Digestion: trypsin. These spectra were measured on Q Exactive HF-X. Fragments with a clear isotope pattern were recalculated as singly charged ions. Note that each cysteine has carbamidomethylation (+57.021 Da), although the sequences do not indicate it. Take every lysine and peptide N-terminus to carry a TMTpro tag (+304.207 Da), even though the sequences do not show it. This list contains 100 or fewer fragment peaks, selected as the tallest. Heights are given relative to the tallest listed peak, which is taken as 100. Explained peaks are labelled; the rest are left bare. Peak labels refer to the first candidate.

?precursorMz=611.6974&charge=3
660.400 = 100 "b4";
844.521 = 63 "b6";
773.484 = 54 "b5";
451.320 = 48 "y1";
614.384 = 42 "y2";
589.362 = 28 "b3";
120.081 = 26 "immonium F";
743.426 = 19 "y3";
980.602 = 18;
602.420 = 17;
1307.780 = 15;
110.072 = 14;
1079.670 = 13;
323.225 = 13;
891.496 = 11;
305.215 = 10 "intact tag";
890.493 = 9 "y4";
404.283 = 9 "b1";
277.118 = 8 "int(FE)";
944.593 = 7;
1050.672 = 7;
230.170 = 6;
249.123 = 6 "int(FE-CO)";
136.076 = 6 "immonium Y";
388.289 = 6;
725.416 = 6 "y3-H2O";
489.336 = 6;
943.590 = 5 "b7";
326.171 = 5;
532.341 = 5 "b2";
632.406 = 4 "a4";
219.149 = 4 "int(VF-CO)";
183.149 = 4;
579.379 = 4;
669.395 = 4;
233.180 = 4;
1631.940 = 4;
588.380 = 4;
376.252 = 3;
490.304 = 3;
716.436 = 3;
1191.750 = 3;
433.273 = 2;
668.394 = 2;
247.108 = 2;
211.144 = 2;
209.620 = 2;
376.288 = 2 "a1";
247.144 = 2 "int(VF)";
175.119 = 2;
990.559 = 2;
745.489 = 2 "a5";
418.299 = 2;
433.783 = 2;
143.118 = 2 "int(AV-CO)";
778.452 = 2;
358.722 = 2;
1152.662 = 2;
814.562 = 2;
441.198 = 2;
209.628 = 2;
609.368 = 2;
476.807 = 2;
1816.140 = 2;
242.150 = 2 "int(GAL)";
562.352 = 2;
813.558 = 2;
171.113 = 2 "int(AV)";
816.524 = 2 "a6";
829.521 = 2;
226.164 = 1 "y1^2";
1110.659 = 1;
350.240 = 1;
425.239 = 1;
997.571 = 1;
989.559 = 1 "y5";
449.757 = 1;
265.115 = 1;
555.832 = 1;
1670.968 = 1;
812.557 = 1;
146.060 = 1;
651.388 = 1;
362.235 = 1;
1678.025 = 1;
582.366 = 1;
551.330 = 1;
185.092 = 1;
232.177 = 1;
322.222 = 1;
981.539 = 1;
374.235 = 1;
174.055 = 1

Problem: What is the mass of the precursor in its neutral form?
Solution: It comes to 1832.070 Da, via (m/z − 1.00728) × 3.

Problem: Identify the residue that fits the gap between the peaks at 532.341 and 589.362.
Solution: The gap comes to 57.021. The residue that fits is glycine (G), residue mass 57.021.

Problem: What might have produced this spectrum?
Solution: VQGALAVFEYK (secure, 99%)

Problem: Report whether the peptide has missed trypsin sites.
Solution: No missed cleavages.

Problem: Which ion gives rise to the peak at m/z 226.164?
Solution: Identity of m/z 226.164: y1^2 - the last residue (K), charge 2+.

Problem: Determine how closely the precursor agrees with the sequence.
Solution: Calculation gives m/z 611.6970, hence an error of +0.6 ppm.